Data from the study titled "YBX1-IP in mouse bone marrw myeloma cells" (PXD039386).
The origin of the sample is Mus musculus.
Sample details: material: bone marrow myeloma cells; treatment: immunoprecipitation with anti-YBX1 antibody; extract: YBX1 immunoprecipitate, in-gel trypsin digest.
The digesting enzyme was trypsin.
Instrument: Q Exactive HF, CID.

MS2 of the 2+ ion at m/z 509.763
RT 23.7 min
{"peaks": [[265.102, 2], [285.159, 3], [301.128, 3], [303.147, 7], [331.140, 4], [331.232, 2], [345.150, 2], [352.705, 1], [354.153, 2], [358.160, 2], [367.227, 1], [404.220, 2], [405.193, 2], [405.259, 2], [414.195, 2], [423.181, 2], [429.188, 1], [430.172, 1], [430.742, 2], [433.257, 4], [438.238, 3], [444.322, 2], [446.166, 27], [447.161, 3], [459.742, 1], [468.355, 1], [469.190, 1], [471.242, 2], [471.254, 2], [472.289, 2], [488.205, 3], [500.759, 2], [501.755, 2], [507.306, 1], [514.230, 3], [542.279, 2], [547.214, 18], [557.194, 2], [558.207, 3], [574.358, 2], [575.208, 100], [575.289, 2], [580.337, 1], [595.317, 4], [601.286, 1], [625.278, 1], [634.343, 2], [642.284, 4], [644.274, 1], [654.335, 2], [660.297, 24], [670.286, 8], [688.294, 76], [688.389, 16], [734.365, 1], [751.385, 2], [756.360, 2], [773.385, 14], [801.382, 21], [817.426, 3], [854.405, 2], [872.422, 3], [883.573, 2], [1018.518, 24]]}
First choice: [+57.0215]-IC[+57.0215]DELIAK (fairly high, 90%)
Modified residues: carbamidomethylation on the N-terminus and carbamidomethylation on C2
Elemental formula: C43H75N11O15S
Calculated monoisotopic mass: 1017.5165 Da
Share of listed intensity explained: 80%
Bond coverage: 6 of 7
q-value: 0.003
Residues the ladder does not order: I1-C2
Fragment matches: 303.15 -> a2, 331.14 -> b2, 331.23 -> y3, 358.16 -> int DEL, 444.32 -> y4, 446.17 -> b3, 471.24 -> int DELI, 500.76 -> parent-H2O++, 547.21 -> a4, 557.19 -> b4-H2O, 575.21 -> b4, 660.30 -> a5, 670.29 -> b5-H2O, 688.29 -> b5, 688.39 -> y6, 773.39 -> a6, 801.38 -> b6, 854.41 -> b7-H2O, 872.42 -> b7, 1018.52 -> parent